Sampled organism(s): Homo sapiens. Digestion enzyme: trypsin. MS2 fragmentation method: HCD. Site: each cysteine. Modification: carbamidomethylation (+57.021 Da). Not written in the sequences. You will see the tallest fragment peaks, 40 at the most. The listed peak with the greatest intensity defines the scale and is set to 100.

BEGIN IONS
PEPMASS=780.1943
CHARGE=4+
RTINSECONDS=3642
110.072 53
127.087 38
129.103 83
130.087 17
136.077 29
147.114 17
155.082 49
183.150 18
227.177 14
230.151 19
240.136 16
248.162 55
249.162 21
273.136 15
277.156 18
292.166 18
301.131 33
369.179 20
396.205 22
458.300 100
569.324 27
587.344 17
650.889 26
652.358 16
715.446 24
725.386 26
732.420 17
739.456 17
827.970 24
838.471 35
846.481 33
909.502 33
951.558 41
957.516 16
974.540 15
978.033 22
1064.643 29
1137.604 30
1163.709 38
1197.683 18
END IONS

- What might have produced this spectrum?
  1. GPVDEKVIILVHYLLYKYQMKEPITK, high, 99%

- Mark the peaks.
  imm H at 110.072; a2 at 127.087; y1-H2O at 129.103; y1-NH3 at 130.087; imm Y at 136.077; y1 at 147.114; b2 at 155.082; internal-II at 227.177; y2-H2O at 230.151; y2 at 248.162; internal-YL-CO at 249.162; internal-HY-CO at 273.136; internal-YL at 277.156; internal-YK at 292.166; internal-HY at 301.131; b4 at 369.179; y4 at 458.300; y5 at 587.344; b12^2 at 650.889; y15^3 at 652.358; y6 at 715.446; b7 at 725.386; b13^2 at 732.420; y13^2 at 827.970; b8 at 838.471; y7 at 846.481; y14^2 at 909.502; b9 at 951.558; y8-NH3 at 957.516; y8 at 974.540; y15^2 at 978.033; b10 at 1064.643; y9 at 1137.604; b11 at 1163.709

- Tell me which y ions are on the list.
  y1, y2, y4, y5, y6, y7, y8, y9, y13, y14 and y15.